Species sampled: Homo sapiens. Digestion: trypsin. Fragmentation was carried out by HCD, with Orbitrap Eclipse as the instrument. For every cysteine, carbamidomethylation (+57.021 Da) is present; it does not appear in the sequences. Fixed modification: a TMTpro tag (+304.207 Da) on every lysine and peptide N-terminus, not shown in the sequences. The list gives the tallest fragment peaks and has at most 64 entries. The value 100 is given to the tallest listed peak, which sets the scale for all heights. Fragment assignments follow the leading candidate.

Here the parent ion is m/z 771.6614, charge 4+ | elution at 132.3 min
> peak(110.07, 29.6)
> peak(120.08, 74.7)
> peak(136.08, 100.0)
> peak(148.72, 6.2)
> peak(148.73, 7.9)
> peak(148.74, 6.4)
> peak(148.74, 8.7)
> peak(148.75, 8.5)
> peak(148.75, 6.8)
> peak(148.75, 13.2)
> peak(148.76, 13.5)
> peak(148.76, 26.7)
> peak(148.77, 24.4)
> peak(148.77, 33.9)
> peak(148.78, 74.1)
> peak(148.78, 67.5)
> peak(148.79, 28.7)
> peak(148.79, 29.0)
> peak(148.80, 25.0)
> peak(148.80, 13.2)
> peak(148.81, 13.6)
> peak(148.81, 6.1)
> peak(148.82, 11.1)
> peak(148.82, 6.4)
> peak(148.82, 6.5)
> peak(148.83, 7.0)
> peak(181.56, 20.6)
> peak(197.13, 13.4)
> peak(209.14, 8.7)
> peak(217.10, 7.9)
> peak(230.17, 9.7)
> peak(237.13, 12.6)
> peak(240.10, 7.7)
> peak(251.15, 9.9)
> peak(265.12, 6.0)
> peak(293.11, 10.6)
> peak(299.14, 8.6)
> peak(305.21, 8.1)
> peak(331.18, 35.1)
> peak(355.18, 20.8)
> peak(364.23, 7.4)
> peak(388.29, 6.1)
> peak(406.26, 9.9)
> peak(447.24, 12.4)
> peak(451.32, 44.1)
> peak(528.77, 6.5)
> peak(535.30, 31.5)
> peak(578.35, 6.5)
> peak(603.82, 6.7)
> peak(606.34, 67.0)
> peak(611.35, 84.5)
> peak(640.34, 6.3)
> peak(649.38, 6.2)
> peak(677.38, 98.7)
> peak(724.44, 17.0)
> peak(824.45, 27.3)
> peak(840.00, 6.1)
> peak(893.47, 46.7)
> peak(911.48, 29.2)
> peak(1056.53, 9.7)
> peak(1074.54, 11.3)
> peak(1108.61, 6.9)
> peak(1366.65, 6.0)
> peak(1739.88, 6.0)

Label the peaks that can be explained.
Imm-H: 110.07
Imm-F: 120.08
Imm-Y: 136.08
internal HV-CO: 209.14
internal HV: 237.13
internal LH: 251.15
internal YE-CO: 265.12
internal YE: 293.11
cleaved tag: 305.21
internal LLH: 364.23
b1: 406.26
y1: 451.32
b2: 535.30
a3: 578.35
b3: 606.34
y2: 611.35
a4: 649.38
b4: 677.38
y3: 724.44
b5: 824.45
b6: 911.48
b7-H2O: 1056.53
b7: 1074.54
y6: 1108.61
b9: 1366.65
b12: 1739.88

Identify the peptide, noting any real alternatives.
TEAAFSYYEFLLHVQQQICK
Probability correct: 0.99